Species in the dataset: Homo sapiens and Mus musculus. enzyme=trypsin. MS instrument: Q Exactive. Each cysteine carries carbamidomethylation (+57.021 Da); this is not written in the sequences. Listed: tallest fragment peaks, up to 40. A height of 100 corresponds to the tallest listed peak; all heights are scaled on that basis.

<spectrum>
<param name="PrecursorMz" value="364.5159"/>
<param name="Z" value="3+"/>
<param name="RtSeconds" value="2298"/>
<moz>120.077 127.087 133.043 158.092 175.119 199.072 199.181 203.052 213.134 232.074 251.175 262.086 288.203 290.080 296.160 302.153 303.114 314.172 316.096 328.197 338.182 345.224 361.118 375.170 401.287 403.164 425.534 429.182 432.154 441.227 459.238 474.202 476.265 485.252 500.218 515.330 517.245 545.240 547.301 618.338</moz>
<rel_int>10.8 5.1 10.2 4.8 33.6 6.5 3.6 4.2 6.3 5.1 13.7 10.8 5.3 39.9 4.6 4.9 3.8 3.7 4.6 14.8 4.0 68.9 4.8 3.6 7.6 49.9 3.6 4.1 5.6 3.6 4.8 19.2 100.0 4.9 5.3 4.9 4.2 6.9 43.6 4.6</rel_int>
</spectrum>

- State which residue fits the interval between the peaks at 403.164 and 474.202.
  The peaks are 71.038 apart, matching alanine (A) with residue mass 71.037.

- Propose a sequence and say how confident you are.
  CELAAAMK(ac)R (prob. 0.90)

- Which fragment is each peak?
  a1+ (133.043) | y1-NH3+ (158.092) | y1+ (175.119) | a2+ (262.086) | b2+ (290.080) | int(ELA-H2O) (296.160) | int(MK(ac)) (302.153) | int(ELA) (314.172) | y2-NH3+ (328.197) | y2+ (345.224) | a3+ (375.170) | b3+ (403.164) | y3-NH3+ (459.238) | b4+ (474.202) | y3+ (476.265) | a5+ (517.245) | b5+ (545.240) | y4+ (547.301) | y5+ (618.338)

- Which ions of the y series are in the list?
  y1, y2, y3, y4 and y5.

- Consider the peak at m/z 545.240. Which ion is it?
  m/z 545.240 corresponds to b5+, i.e. the first 5 residues (CELAA), charge 1+.

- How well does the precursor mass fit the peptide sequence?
  Taking 364.5161 as the calculated m/z, the error equals -0.4 ppm.

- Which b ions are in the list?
  b2, b3, b4 and b5.